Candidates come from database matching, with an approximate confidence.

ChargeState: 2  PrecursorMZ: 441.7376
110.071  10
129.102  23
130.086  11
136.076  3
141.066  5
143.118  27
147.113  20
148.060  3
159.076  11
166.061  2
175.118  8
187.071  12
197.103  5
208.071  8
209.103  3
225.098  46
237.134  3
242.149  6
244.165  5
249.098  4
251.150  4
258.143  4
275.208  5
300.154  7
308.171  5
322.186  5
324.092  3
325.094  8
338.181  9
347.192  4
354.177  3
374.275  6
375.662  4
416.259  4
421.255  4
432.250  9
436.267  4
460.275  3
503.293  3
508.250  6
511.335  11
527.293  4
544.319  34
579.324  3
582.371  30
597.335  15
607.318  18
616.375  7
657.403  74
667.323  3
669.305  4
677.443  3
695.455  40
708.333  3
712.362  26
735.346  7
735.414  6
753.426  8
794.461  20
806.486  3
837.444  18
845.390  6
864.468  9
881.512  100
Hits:
* (+57.02)-LDHLAEK - 0.80
Labelled peaks:
| m/z | ion |
|---|---|
| 147.113 | y(1) |
| 347.192 | y(3) |
| 460.275 | y(4) |
| 597.335 | y(5) |
| 712.362 | y(6) |
| 607.318 | b(5) |
| 129.102 | y(1)-H2O |
| 130.086 | y(1)-NH3 |
| 579.324 | y(5)-H2O |
| 143.118 | a(1) |
| 258.143 | a(2) |
| 110.071 | imm. H |

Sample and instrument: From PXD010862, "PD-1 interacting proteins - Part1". Species sampled: Mus musculus. The study identifies proteins interacting with the coinhibitory receptor PD-1 in primary mouse CD4+ effector T cells by affinity purification of endogenously Twin-Strep-tagged PD-1 followed by mass spectrometry. Cells from PD-1-OST knock-in mice and from wild-type control mice were left unstimulated or treated with pervanadate for 2, 5 or 15 min, in three independent biological replicates. Conditions of this sample: material: CD4+ effector T cells; extract: Strep-Tactin affinity purification of PD-1 complexes. Peptides were generated by digestion with trypsin. For these measurements the instrument was Orbitrap Fusion Lumos. Note that fragments of known charge are reported as if singly charged.